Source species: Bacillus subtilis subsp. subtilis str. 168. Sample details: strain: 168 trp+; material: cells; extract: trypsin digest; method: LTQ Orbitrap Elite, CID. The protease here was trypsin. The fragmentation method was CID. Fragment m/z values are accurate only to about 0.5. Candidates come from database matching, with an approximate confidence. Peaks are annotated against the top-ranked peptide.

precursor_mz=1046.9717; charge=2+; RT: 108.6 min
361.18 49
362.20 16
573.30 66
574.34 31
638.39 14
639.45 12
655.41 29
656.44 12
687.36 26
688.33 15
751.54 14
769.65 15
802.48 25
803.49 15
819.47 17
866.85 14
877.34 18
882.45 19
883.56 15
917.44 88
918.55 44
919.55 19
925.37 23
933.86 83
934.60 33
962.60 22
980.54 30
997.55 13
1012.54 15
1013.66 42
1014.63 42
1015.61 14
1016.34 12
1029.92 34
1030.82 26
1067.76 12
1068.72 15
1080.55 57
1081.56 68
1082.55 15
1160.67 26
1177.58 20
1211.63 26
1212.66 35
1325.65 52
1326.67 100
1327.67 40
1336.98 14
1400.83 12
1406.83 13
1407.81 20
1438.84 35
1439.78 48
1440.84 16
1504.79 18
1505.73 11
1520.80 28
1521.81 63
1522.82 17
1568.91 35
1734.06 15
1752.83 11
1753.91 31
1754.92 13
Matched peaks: 361.18: y2 | 573.30: y4 | 687.36: y5 | 802.48: y6 | 917.44: y7 | 1080.55: y8 | 1211.63: y9 | 1325.65: y10 | 1438.84: y11 | 1752.83: y14 | 933.86: y15^2 | 655.41: b6 | 882.45: b8 | 1013.66: b9 | 1406.83: b12 | 1520.80: b13 | 638.39: b6-NH3 | 751.54: b7-NH3 | 362.20: y2+i | 574.34: y4+i | 656.44: b6+i | 688.33: y5+i | 803.49: y6+i | 918.55: y7+i
Top hit: [+57.0215]-GIIGQEINMYDDNPDWR
Confidence in the match: 0.60
Next best: n/a
Observed mass: 2091.929 Da